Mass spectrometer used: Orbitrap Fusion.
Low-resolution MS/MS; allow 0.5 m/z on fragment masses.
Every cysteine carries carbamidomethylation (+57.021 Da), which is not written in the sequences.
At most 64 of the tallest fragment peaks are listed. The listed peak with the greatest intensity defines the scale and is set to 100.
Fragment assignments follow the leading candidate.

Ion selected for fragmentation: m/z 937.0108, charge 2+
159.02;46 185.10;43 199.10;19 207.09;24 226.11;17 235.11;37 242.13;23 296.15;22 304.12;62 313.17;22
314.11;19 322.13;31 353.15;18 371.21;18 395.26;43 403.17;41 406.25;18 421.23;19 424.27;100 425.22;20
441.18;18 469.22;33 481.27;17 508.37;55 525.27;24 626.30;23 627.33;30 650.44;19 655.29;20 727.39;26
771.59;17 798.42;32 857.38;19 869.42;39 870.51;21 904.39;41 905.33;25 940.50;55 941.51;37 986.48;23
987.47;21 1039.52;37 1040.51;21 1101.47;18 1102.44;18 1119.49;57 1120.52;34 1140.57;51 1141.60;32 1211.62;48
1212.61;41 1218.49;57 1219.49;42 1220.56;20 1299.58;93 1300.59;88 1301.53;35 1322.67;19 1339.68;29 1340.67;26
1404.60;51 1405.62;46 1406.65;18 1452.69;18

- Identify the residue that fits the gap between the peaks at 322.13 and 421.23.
  The gap equals 99.10 and corresponds to valine (V), which has a residue mass of 99.07.

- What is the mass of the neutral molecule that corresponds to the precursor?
  Applying (m/z − 1.00728) × 2 yields 1872.007 Da.

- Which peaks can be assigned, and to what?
  y2 +AK[+8.0142] at 226.11; y4 +PT at 424.27; y5 +T at 525.27; y6 +T at 626.30; y7 +T at 727.39; y8 +A at 798.42; y9 +A at 869.42; y10 +A at 940.50; y11 +V at 1039.52; y12 +T at 1140.57; y13 +A at 1211.62; y14 +Q at 1339.68; y15 +L at 1452.69; b2 +AY at 235.11; b3 +S at 322.13; b4 +V at 421.23; y4-H2O at 406.25; y14-NH3 at 1322.67; b3-H2O at 304.12; b4-H2O at 403.17; b10-H2O at 986.48; a2 at 207.09; y4 M+1 at 425.22; y9 M+1 at 870.51; y10 M+1 at 941.51; y11 M+1 at 1040.51; y12 M+1 at 1141.60; y13 M+1 at 1212.61; y14 M+1 at 1340.67

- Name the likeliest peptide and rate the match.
  AYSVLQATVAAATTTPTAK[+8.0142]
Confidence: secure
Competing matches: none

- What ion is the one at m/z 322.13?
  The ion observed at m/z 322.13 is b3. It represents the first 3 residues (AYS), charge 1+.

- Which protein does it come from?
  Protein Smaug homolog 2 (SAMD4B, Q5PRF9), residues 393 to 411.

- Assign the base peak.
  The peak at m/z 424.27 belongs to y4, i.e. the last 4 residues (PTAK), charge 1+.